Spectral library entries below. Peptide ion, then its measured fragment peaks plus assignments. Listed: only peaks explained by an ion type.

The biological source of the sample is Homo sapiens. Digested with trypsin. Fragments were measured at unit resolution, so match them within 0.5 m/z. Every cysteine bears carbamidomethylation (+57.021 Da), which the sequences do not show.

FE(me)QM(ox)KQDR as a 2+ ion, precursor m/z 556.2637
263.1   32 (a2), 290.1   8 (y2), 291.1   17 (b2), 402.3   45 (b3-NH3 or y6-H2O 2+), 411.3   21 (y6 2+), 418.2   15 (y3)
483.0   18 (y7 2+), 547.5   100 (p-H2O 2+), 548.2   26 (b4-H2O), 693.4   31 (y5), 694.3   7 (b5), 821.5   32 (y6)
822.4   11 (b6), 937.5   12 (b7)
Est. probability: 90%

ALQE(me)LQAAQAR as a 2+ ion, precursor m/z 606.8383
185.1   3 (b2), 246.1   21 (y2), 313.1   10 (b3), 374.2   62 (y3), 375.0   15 (y3 isotope), 445.3   68 (y4)
446.3   8 (y4 isotope), 456.3   23 (b4), 514.9   90 (y9 2+), 516.3   73 (y5), 517.4   16 (y5 isotope), 569.4   65 (b5)
570.5   21 (b5 isotope), 571.7   66 (y10 2+), 597.5   78 (p-H2O 2+), 644.4   100 (y6), 645.3   21 (y6 isotope), 697.4   33 (b6)
698.4   13 (b6 isotope), 751.4   7 (b7-NH3), 757.5   43 (y7), 758.5   15 (y7 isotope), 768.4   49 (b7), 769.5   14 (b7 isotope)
822.5   8 (b8-NH3), 839.4   48 (b8), 840.5   21 (b8 isotope), 900.6   39 (y8), 901.6   19 (y8 isotope), 950.5   3 (b9-NH3)
967.6   33 (b9), 968.5   14 (b9 isotope), 1028.6   4 (y9), 1038.6   19 (b10), 1039.5   5 (b10 isotope)
Est. probability: 90%

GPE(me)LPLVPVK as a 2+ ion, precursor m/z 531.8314
298.1   12 (b3), 343.3   20 (y3), 383.3   31 (y7 2+), 411.1   25 (b4), 442.5   12 (y4), 523.0   28 (p-H2O 2+)
621.5   9 (b6), 652.4   100 (y6), 653.5   14 (y6 isotope), 720.3   37 (b7), 721.2   9 (b7 isotope), 765.5   9 (y7)
766.4   4 (y7 isotope)
Est. probability: 90%